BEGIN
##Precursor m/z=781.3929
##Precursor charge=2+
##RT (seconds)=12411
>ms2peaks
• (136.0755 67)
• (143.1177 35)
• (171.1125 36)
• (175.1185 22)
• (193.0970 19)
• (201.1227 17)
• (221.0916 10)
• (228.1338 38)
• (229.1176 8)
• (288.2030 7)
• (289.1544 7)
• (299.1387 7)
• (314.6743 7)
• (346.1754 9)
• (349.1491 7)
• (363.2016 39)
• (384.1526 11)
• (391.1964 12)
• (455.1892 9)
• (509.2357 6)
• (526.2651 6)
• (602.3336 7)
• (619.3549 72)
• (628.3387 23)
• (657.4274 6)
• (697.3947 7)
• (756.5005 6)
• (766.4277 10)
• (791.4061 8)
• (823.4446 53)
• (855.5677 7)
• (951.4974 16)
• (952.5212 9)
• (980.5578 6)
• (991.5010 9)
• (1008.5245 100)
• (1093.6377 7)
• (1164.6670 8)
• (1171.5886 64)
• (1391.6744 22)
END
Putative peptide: AVGYYGQGFPSFLR [very high, 99%]
Modified residues: none
Elemental formula: C75H104N18O19
Calculated monoisotopic mass: 1560.7725 Da
Cleavages seen: 10 of 13
Precursor neutral mass: 1560.771 Da
Fragment assignments:
m/z 175.1185: y1
m/z 288.2030: y2
m/z 619.3549: y5
m/z 766.4277: y6
m/z 823.4446: y7
m/z 951.4974: y8
m/z 1008.5245: y9
m/z 1171.5886: y10
m/z 1391.6744: y12
m/z 171.1125: b2
m/z 228.1338: b3
m/z 391.1964: b4
m/z 602.3336: y5-17
m/z 991.5010: y9-17
m/z 143.1177: a2
m/z 363.2016: a4
m/z 193.0970: int(GY-28)
m/z 221.0916: int(GY)
m/z 349.1491: int(YGQ)
m/z 384.1526: int(GYY)
m/z 136.0755: Y immonium

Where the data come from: The sample is from Homo sapiens. The sample: material: peripheral blood mononuclear cell nuclear extract; treatment: none (nuclear proteome); extract: nuclear extract, FASP digest; method: label-free, SAX fractionation; fraction: SAX pH 6. Fragmented using HCD.